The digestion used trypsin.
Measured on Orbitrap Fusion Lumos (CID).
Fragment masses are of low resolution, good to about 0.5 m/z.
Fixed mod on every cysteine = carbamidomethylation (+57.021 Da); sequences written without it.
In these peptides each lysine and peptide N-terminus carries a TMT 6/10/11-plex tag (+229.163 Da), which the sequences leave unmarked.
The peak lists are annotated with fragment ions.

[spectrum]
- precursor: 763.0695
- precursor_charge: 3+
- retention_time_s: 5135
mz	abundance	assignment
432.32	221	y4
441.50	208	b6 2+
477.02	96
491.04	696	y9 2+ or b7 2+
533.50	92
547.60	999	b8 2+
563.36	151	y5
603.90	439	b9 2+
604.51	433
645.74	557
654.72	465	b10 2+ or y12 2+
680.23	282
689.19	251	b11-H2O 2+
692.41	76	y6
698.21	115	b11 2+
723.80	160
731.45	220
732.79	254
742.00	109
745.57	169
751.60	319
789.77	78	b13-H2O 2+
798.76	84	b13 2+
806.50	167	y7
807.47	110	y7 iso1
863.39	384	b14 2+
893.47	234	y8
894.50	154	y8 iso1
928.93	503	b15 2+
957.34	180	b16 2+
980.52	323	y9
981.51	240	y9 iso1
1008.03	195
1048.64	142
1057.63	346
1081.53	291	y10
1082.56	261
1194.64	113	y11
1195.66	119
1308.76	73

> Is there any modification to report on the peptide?
None.

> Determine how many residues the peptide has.
It has 19 residues.

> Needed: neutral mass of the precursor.
In daltons, 2286.187, from (m/z − 1.00728) × 3.

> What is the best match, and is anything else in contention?
1) LHEGSQVLLTSSNEMGTVR, probability 99%

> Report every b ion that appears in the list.
b6, b8, b9, b11, b13, b14, b15 and b16.

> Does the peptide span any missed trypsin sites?
None.

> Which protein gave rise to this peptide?
CAP-Gly domain-containing linker protein 4 (CLIP4, Q8N3C7), residues 623 to 641.